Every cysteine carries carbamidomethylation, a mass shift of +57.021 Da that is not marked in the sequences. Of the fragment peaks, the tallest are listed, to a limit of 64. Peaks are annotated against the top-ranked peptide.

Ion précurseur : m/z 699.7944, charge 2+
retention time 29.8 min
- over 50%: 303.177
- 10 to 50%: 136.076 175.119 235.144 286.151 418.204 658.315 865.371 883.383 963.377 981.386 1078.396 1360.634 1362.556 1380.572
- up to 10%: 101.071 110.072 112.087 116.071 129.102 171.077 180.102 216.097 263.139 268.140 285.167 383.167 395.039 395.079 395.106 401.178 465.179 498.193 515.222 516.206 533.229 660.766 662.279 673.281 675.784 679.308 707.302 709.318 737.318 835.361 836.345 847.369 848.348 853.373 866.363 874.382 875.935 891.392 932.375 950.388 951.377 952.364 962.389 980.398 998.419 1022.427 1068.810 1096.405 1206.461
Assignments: 175.119 = y1; 303.177 = y2; 418.204 = y3; 533.229 = y4; 662.279 = y5; 737.318 = b6; 866.363 = b7; 981.386 = b8; 1096.405 = b9; 285.167 = y2-H2O; 286.151 = y2-NH3; 401.178 = y3-NH3; 515.222 = y4-H2O; 516.206 = y4-NH3; 848.348 = b7-H2O; 963.377 = b8-H2O; 1078.396 = b9-H2O; 1206.461 = b10-H2O; 709.318 = a6; 216.097 = internal QS; 101.071 = Imm-Q; 112.087 = Imm-R-NH3
Assignment: ELQSQLEDDQR with a calcium ion in place of two protons (+37.947 Da) (unlocalised) (0.90)
Neutral mass: 1397.574 Da

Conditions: Source organism: Schistosoma mansoni. Conditions of this sample: material: esophageal fragment; time: adult, 45 days after mouse infection. Proteolysis: trypsin.